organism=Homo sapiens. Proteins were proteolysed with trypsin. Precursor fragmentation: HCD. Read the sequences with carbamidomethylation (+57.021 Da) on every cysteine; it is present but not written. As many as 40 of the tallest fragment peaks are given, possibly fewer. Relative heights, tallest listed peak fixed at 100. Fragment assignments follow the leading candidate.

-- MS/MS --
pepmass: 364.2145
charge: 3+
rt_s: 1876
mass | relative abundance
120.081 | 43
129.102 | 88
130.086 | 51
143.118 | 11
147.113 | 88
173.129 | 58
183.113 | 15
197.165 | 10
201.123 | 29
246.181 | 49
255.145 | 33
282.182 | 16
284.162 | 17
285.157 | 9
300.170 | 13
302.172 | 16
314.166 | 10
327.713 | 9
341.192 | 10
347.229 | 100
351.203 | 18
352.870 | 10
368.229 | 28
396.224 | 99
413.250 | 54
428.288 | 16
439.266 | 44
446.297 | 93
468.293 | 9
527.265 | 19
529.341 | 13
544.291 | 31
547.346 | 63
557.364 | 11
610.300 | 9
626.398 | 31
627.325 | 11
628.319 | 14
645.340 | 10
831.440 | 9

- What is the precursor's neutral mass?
  It comes to 1089.622 Da, via (m/z − 1.00728) × 3.

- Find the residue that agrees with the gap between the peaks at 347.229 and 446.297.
  The spacing of 99.068 matches valine (V), whose residue mass is 99.068.

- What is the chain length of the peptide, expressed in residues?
  The peptide is 10 residues long.

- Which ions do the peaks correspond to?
  147.113  y1
246.181  y2
347.229  y3
446.297  y4
547.346  y5
413.250  b4
544.291  b5
645.340  b6
129.102  y1-H2O
130.086  y1-NH3
428.288  y4-H2O
831.440  y8-H2O
282.182  b3-NH3
396.224  b4-NH3
527.265  b5-NH3
627.325  b6-H2O
314.166  b6-H2O++
173.129  int(TV-CO)
183.113  int(TV-H2O)
201.123  int(TV)
284.162  int(TVT-H2O)
285.157  int(LGN)
302.172  int(TVT)

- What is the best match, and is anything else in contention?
  #1 KLGNMTVTVK | 99%

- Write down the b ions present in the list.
  b4, b5 and b6.

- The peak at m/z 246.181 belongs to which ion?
  It is y2 at m/z 246.181: the last 2 residues (VK), charge 1+.